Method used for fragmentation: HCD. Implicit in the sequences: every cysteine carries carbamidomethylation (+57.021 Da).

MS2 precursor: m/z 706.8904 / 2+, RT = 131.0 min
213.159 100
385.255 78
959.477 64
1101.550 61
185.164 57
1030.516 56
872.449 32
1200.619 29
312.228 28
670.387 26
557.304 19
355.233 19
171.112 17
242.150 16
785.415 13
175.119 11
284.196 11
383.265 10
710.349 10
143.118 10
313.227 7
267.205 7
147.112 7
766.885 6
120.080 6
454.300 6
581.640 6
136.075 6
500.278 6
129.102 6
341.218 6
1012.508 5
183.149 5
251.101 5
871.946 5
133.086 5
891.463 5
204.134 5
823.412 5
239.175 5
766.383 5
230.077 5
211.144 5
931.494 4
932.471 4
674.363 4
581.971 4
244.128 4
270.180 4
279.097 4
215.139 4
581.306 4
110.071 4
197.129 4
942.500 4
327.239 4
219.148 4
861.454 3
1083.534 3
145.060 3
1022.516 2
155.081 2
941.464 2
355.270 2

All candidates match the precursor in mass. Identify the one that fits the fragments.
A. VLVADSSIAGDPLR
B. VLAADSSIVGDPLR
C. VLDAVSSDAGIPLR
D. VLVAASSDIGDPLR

D

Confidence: secure, 99%
Ion assignments:
m/z 143.118: internal-VA-CO
m/z 171.112: internal-VA
m/z 175.119: y_1+
m/z 183.149: internal-PL-CO
m/z 185.164: a_2+
m/z 211.144: internal-PL
m/z 213.159: b_2+
m/z 242.150: internal-VAA
m/z 284.196: internal-LVA
m/z 312.228: b_3+
m/z 355.233: internal-LVAA
m/z 355.270: a_4+
m/z 383.265: b_4+
m/z 385.255: y_3+
m/z 454.300: b_5+
m/z 500.278: y_4+
m/z 557.304: y_5+
m/z 670.387: y_6+
m/z 785.415: y_7+
m/z 872.449: y_8+
m/z 941.464: y_9-H2O+
m/z 959.477: y_9+
m/z 1012.508: y_10-H2O+
m/z 1030.516: y_10+
m/z 1083.534: y_11-H2O+
m/z 1101.550: y_11+
m/z 1200.619: y_12+